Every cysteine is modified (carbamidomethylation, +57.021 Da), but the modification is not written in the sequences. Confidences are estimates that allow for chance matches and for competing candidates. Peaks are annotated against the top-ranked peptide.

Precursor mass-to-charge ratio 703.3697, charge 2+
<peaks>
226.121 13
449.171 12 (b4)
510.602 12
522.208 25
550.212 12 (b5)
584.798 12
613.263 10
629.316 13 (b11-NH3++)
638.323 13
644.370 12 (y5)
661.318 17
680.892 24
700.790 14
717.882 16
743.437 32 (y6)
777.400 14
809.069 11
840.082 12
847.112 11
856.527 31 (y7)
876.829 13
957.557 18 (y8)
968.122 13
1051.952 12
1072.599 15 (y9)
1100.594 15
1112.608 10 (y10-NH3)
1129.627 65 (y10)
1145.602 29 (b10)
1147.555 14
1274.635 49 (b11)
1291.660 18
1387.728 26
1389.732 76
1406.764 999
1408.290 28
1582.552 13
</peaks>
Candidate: FEGDTLVNRIEL, probability 0.99
Modifications: none | Explained intensity: 17% | Bond coverage: 8 of 11 | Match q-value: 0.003 | From protein: Green fluorescent protein (GFP, P42212) | Protein positions: 114-125 | Protein's organism: Aequorea victoria | Residues the ladder does not order: F1-E2, N8-I10

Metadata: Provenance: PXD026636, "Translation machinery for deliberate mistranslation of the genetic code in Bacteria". Sample organism: Escherichia coli. Sample conditions: material: affinity-purified GFP-mCherry reporter protein; extract: trypsin and chymotrypsin digest. Proteins were proteolysed with trypsin. Instrument of acquisition: timsTOF Pro.